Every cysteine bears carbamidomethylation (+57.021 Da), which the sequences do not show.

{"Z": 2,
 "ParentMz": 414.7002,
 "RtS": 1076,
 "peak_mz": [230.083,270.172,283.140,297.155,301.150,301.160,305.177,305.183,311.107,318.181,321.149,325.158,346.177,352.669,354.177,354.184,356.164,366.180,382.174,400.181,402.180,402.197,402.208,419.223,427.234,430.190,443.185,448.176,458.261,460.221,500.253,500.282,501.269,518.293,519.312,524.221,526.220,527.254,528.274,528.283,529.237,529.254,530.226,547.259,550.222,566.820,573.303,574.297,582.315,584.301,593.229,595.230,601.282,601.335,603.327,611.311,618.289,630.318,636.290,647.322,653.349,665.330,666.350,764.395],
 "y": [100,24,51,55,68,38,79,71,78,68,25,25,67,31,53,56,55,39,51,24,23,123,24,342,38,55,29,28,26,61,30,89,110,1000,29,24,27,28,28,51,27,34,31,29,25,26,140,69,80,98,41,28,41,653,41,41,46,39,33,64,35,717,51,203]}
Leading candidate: YM[Oxidation]VNSAK
Probability correct: 95%
Close rivals: none in contention
Mods: oxidation on M2
Explained intensity: 61%
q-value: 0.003
Termini: one end was not made by the enzyme
Residues the ladder does not order: S5-K7
Fragment ions: 305.183 is y3+; 419.223 is y4+; 518.293 is y5+; 665.330 is y6+; 311.107 is b2+; 524.221 is b4+; 402.197 is y4-NH3+; 500.282 is y5-H2O+; 501.269 is y5-NH3+; 601.335 is y6-CH4SO+; 647.322 is y6-H2O+; 346.177 is b3-CH4SO+; 460.221 is b4-CH4SO+; 618.289 is b6-CH4SO+; 283.140 is int. VNS-H2O; 301.150 is int. VNS

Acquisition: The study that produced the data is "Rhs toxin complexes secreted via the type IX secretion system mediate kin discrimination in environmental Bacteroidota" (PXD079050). Source species: Chryseobacterium nematophagum. Sample details: material: culture supernatant (secreted proteins); genotype: wild type; time: overnight culture; extract: TCA precipitation. Cleavage enzyme: trypsin. The data come from timsTOF HT.